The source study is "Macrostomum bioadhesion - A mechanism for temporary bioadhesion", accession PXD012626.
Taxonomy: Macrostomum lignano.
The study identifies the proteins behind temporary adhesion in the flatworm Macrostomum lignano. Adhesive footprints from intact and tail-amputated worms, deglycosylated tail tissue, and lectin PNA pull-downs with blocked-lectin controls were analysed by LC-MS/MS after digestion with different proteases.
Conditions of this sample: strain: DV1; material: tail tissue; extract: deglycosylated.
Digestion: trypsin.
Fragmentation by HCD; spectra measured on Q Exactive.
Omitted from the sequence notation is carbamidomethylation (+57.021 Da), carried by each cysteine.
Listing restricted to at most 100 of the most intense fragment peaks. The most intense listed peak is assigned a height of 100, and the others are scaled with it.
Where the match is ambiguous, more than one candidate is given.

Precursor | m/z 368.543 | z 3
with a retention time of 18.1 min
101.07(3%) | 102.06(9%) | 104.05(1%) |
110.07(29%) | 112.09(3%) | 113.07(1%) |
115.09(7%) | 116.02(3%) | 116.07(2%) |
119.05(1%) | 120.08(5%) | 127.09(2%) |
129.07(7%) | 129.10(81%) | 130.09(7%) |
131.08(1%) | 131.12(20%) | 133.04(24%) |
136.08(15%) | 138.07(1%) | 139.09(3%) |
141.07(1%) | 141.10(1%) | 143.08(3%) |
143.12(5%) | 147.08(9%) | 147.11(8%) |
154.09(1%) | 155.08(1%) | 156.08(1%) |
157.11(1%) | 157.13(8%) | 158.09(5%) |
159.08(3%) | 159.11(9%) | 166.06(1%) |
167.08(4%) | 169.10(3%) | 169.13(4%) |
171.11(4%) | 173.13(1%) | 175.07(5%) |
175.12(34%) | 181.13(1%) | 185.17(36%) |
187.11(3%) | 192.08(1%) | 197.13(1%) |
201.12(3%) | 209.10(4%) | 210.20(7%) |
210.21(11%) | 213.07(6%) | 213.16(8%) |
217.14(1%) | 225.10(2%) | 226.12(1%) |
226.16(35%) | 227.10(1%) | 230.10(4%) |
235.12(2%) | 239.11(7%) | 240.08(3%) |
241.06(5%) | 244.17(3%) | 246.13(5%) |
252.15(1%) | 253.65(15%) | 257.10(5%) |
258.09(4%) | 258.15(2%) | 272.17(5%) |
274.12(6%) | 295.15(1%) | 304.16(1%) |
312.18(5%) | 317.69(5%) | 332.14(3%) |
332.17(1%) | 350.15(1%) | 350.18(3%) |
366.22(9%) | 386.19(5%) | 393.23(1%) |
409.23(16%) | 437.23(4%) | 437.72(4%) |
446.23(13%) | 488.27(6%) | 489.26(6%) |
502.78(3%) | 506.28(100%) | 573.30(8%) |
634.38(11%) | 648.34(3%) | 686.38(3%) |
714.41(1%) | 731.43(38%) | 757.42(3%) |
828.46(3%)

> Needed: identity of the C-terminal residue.
Arginine, symbol R.

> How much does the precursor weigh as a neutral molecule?
Using (m/z − 1.00728) × 3, the mass is 1102.607 Da.

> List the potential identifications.
1. VLCPKPPHR, very strong, 99%

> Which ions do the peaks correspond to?
110.07 -> immonium H, 112.09 -> immonium R-NH3, 133.04 -> immonium C(cam), 157.11 -> y1-H2O, 158.09 -> y1-NH3, 175.12 -> y1, 185.17 -> a2, 213.16 -> b2, 226.16 -> internal PK, 230.10 -> internal CP-CO, 235.12 -> internal PH, 246.13 -> internal LC-CO, 253.65 -> y4²⁺, 258.09 -> internal CP, 274.12 -> internal LC, 295.15 -> y2-NH3, 312.18 -> y2, 317.69 -> y5²⁺, 332.17 -> internal PPH, 366.22 -> y6²⁺, 386.19 -> internal CPK, 409.23 -> y3, 437.72 -> y7-NH3²⁺, 446.23 -> y7²⁺, 488.27 -> y4-H2O, 489.26 -> y4-NH3, 502.78 -> y8²⁺, 506.28 -> y4, 634.38 -> y5, 714.41 -> y6-NH3, 731.43 -> y6